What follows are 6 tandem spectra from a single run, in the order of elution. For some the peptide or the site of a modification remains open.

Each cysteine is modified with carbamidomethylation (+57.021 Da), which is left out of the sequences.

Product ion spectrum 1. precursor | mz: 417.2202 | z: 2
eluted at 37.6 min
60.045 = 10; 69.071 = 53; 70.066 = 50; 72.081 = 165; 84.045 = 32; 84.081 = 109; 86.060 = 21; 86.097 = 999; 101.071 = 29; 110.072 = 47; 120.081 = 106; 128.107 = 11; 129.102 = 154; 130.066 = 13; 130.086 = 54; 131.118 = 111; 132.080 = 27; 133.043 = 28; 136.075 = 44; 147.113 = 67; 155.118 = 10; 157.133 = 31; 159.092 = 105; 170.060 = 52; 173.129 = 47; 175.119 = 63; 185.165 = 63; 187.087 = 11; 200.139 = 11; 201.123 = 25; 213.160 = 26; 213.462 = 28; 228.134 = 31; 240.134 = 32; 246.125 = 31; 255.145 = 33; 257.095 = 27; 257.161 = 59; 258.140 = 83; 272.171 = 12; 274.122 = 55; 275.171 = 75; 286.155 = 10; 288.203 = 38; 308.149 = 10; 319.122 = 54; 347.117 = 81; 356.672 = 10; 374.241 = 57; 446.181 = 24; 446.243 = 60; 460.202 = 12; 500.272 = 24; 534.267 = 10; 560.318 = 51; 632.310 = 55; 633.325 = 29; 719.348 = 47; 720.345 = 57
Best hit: ISWSSPR with an M+1 precursor
How sure: 0.75
Lower-ranked matches: ISQETQK - 0.10
Another sequence also explains some of the peaks.
Assignments for the first candidate: 60.045 is S immonium; 70.066 is P immonium; 86.097 is L/I immonium; 159.092 is W immonium; 173.129 is a2; 175.119 is y1; 201.123 is b2; 255.145 is y2-NH3; 272.171 is y2; 308.149 is y5-NH3^2; 632.310 is y5; 719.348 is y6; 720.345 is y6 isotope

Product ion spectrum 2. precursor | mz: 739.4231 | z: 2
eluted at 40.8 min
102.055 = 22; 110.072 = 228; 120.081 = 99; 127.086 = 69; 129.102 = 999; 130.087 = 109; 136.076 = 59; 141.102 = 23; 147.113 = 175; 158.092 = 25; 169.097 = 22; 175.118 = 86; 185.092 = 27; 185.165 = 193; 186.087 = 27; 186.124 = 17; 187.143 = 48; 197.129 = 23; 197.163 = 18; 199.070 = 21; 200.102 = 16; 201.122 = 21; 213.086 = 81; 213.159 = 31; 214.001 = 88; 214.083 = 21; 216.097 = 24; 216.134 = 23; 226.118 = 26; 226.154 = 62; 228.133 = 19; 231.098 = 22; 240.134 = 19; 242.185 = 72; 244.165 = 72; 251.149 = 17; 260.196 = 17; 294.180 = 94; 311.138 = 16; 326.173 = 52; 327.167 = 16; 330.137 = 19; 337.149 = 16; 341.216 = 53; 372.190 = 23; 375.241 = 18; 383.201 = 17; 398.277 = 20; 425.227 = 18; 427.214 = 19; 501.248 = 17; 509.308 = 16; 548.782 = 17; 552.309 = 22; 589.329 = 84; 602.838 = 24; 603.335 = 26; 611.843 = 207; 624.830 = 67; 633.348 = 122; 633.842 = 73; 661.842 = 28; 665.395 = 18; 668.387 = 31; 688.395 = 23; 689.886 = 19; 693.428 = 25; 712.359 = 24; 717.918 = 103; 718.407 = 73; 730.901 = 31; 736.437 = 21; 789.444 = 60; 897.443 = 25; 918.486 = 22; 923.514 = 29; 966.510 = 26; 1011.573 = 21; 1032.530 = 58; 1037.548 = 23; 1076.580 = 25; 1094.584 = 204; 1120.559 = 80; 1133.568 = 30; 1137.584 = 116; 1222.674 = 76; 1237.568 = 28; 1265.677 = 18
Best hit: VLKGNTEALSK[Carbamyl]FK
How sure: 0.50
Lower-ranked matches: VLK[Carbamyl]GNTEALSKFK - 0.30
The fragments leave the site open.
Assignments for the first candidate: 102.055 is E immonium; 120.081 is F immonium; 129.102 is y1-H2O; 130.087 is y1-NH3; 147.113 is y1; 185.165 is a2; 213.159 is b2; 294.180 is y2; 398.277 is b4; 552.309 is y4; 624.830 is y11-NH3^2; 633.348 is y11^2; 665.395 is y5; 689.886 is y12^2; 730.901 is prec-NH3^2; 736.437 is y6; 966.510 is y8; 1120.559 is y10-NH3; 1137.584 is y10; 1265.677 is y11

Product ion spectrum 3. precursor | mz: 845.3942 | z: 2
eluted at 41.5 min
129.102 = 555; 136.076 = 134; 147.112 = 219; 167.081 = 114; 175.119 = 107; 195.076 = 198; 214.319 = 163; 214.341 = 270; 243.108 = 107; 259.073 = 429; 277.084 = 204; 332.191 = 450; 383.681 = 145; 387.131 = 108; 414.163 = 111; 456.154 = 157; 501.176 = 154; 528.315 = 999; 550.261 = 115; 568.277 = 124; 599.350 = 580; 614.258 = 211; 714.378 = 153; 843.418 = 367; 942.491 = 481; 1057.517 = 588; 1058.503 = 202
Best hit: EM[Oxidation]QNLDVEDAPVGQK with an M+1 precursor
How sure: 0.99
Lower-ranked matches: none in contention
Mods: oxidation on M2; Calculated monoisotopic mass: 1687.7723 Da; Protein match: PDZ and LIM domain protein Zasp (DPMN_030917, A0A9D4RIS3)
Assignments: 129.102 is y1-H2O; 147.112 is y1; 243.108 is int(QN); 259.073 is b2-H2O; 277.084 is b2; 332.191 is y3; 387.131 is b3-H2O; 501.176 is b4-H2O; 528.315 is y5; 599.350 is y6; 614.258 is b5-H2O; 714.378 is y7; 843.418 is y8; 942.491 is y9; 1057.517 is y10

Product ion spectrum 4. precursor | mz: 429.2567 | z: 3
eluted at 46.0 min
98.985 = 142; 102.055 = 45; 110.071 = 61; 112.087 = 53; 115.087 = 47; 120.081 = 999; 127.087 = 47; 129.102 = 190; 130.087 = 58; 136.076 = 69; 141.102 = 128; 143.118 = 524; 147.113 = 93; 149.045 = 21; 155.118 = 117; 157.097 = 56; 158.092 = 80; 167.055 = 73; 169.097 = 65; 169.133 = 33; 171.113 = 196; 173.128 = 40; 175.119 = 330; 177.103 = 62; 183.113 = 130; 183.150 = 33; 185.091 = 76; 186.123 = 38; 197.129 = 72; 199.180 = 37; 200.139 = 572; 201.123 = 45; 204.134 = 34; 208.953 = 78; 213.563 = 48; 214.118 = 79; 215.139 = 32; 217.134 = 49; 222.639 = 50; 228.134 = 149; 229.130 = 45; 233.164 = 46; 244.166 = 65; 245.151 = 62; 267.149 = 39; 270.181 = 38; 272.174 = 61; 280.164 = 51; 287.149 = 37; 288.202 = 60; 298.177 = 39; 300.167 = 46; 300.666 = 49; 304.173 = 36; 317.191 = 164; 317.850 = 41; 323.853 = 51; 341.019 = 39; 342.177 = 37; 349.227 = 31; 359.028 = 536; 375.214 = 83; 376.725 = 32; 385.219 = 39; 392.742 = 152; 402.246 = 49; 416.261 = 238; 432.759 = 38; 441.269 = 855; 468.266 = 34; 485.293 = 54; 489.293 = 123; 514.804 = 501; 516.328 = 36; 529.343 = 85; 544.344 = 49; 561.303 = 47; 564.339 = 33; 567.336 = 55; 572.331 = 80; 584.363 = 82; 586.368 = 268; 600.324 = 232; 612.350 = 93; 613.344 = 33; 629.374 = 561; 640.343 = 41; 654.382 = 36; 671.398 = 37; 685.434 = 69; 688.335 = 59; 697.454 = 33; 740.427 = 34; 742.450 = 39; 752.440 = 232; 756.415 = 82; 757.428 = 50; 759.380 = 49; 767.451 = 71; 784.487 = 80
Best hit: FRAPQVGLVAAR with an M+1 precursor
How sure: 0.99
Lower-ranked matches: none in contention
Mods: none; Calculated monoisotopic mass: 1283.7462 Da; Protein match: Uncharacterized protein (DPMN_084432, A0A9D3YB05)
Assignments: 112.087 is R-NH3 immonium; 120.081 is F immonium; 158.092 is y1-NH3; 175.119 is y1; 229.130 is y2-NH3; 270.181 is int(VGL); 287.149 is b2-NH3; 300.167 is y3-NH3; 300.666 is b5^2; 304.173 is b2; 317.191 is y3; 375.214 is b3; 416.261 is y4; 529.343 is y5; 572.331 is a5; 586.368 is y6; 600.324 is b5; 685.434 is y7; 756.415 is b7

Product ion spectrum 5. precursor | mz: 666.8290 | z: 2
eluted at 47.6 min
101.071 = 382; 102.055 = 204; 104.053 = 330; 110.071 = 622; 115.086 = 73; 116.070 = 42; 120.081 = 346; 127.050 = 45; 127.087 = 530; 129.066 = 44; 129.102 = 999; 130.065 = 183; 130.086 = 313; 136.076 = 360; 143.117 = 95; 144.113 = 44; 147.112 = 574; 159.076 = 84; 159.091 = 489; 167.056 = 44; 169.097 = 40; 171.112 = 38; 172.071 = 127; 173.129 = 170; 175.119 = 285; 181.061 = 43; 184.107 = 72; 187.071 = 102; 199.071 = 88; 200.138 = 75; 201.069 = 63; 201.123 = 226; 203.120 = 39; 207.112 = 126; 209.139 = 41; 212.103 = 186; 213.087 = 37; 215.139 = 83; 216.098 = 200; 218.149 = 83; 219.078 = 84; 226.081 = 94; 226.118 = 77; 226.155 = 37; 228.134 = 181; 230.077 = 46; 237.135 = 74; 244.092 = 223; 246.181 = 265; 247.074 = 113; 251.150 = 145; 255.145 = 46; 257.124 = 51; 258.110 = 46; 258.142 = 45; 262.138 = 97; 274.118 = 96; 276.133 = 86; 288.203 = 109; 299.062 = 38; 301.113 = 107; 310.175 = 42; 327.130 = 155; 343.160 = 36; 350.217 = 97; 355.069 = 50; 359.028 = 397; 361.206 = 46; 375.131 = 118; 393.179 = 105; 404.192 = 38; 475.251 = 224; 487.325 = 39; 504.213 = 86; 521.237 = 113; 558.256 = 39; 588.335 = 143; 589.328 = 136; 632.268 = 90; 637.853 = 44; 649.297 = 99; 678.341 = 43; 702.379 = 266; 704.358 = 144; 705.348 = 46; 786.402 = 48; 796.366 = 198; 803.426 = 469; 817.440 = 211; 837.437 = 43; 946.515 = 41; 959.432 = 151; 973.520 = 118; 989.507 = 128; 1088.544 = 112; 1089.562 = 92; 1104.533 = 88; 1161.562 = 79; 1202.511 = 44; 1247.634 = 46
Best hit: NEDGVIDTAEIR with an M+1 precursor
How sure: 0.85
Lower-ranked matches: none in contention
Mods: none; Calculated monoisotopic mass: 1330.6365 Da; Protein match: EF-hand domain-containing protein (DPMN_154552, A0A9D4FNP6)
Assignments: 102.055 is E immonium; 175.119 is y1; 216.098 is a2; 226.081 is b2-H2O; 244.092 is b2; 288.203 is y2; 589.328 is y5; 704.358 is y6; 817.440 is y7; 973.520 is y9

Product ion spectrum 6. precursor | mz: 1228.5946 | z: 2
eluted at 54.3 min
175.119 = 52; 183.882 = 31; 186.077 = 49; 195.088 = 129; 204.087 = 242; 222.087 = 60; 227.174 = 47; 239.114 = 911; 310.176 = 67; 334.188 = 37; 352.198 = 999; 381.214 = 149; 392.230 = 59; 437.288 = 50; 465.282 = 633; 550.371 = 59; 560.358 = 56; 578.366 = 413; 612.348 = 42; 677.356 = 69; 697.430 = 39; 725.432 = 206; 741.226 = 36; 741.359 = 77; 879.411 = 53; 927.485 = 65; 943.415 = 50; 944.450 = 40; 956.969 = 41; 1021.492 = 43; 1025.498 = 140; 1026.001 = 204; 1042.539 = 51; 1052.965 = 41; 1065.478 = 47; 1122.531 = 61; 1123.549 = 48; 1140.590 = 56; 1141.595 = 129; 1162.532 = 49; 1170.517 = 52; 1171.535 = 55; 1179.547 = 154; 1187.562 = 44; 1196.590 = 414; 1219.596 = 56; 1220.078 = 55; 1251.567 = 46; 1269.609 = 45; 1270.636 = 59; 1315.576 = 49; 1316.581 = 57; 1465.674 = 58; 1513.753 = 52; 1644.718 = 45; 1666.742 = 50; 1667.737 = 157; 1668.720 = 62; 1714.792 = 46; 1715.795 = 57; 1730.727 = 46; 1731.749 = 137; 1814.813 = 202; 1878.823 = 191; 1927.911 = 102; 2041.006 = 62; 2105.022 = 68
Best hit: THILLFSDN[Deamidated]VEKDSDNM[Oxidation]VAYK
How sure: 0.95
Lower-ranked matches: none in contention
Mods: deamidation on N9 and oxidation on M17; Calculated monoisotopic mass: 2455.1577 Da; Protein match: Protein disulfide-isomerase (DPMN_032325, A0A9D4M3R1)
Assignments: 227.174 is int(IL); 239.114 is b2; 310.176 is y2; 334.188 is b3-H2O; 352.198 is b3; 381.214 is y3; 437.288 is a4; 465.282 is b4; 550.371 is a5; 560.358 is b5-H2O; 578.366 is b5; 725.432 is b6; 741.359 is y6; 927.485 is b8; 943.415 is y8; 1025.498 is b9-NH3; 1042.539 is b9; 1065.478 is b19-NH3^2; 1141.595 is b10; 1196.590 is prec-CH4SO^2; 1219.596 is prec-H2O^2; 1220.078 is prec-NH3^2; 1270.636 is b11; 1315.576 is y11; 1316.581 is y11 isotope; 1465.674 is y13-CH4SO; 1513.753 is b13; 1644.718 is y14; 1667.737 is y15-CH4SO; 1715.795 is b15; 1731.749 is y15; 1814.813 is y16-CH4SO; 1878.823 is y16

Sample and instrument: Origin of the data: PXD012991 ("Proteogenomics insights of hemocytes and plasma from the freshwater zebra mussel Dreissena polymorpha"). Derived from Dreissena polymorpha. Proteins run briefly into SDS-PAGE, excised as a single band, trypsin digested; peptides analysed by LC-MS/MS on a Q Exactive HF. The proteins had been digested by trypsin.